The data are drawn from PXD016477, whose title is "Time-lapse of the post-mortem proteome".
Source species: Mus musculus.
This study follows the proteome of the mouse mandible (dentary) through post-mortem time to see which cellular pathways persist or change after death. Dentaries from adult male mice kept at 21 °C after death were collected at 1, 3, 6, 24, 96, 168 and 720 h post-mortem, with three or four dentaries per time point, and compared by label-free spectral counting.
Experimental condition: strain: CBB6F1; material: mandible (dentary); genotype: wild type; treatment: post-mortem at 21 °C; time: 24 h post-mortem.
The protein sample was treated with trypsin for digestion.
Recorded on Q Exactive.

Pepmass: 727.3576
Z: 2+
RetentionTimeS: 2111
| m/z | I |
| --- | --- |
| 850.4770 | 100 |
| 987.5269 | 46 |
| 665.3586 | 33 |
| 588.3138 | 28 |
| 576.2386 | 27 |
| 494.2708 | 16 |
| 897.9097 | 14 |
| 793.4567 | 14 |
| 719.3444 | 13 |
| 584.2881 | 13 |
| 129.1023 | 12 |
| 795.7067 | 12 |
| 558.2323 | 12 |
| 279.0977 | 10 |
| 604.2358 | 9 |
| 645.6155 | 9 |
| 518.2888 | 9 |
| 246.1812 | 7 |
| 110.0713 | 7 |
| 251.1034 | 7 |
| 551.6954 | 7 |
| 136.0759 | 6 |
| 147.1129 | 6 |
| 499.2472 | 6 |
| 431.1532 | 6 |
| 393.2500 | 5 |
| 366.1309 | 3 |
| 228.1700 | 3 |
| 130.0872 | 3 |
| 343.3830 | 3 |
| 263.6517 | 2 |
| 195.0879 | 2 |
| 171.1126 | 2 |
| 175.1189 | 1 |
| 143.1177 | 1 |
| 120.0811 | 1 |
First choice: YDSTHGKFNGTVK
P(correct): 99%
Formula: C64H96N18O21
Calculated mass: 1452.6997 Da
Mass error: +0.6 ppm
Share of listed intensity explained: 77%
Neutral mass: 1452.701 Da
Peptide ends: one end was not made by the enzyme
Residues the ladder does not order: Y1-D2, N9-T11
Assigned peaks:
  110.0713 Imm-H
  120.0811 Imm-F
  129.1023 y1-H2O
  130.0872 y1-NH3
  136.0759 Imm-Y
  147.1129 y1
  195.0879 int(HG)
  228.1700 y2-H2O
  246.1812 y2
  251.1034 a2
  279.0977 b2
  366.1309 b3
  494.2708 y9^2
  518.2888 y5
  576.2386 a5
  588.3138 y11^2
  604.2358 b5
  665.3586 y6
  793.4567 y7
  850.4770 y8
  987.5269 y9